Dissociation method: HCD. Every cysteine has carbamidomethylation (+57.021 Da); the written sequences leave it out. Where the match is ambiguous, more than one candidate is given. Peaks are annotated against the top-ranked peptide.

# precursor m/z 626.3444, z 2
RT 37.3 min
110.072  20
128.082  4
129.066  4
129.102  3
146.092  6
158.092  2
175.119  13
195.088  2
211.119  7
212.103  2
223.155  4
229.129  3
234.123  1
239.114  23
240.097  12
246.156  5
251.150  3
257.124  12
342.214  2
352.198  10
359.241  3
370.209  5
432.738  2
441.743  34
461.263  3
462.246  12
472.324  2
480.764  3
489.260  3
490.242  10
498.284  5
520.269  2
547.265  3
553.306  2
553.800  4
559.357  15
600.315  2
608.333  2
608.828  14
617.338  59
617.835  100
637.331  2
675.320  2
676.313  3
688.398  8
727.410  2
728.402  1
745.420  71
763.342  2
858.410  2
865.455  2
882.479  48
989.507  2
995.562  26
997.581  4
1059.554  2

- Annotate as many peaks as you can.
  175.119 [y1]; 246.156 [y2]; 359.241 [y3]; 472.324 [y4]; 559.357 [y5]; 688.398 [y6]; 745.420 [y7]; 882.479 [y8]; 441.743 [y8^2+]; 995.562 [y9]; 498.284 [y9^2+]; 257.124 [b2]; 370.209 [b3]; 158.092 [y1-17]; 727.410 [y7-18]; 865.455 [y8-17]; 432.738 [y8-18^2+]; 553.306 [y10-18^2+]; 553.800 [y10-17^2+]; 239.114 [b2-18]; 240.097 [b2-17]; 352.198 [b3-18]; 489.260 [b4-18]; 490.242 [b4-17]; 547.265 [b5-17]; 675.320 [b6-18]; 763.342 [b7-17]; 989.507 [b9-17]; 1059.554 [b10-18]; 229.129 [a2]; 342.214 [a3]; 617.338 [p-18^2+]; 617.835 [p-17^2+]; 195.088 [int HG]; 223.155 [int LH-28]; 251.150 [int LH]; 110.072 [Imm-H]

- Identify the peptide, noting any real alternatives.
  QQLHGESLLAR, 99%

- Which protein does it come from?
  THAP domain-containing protein 8 (THAP8, Q8NA92), residues 206 to 216.

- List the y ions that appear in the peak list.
  y1, y2, y3, y4, y5, y6, y7, y8 and y9.

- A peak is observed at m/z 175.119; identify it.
  The signal at m/z 175.119 is annotated y1: the last residue (R), charge 1+.

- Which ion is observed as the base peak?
  Ion p-17^2+ is the peak at m/z 617.835: the whole peptide after loss of ammonia.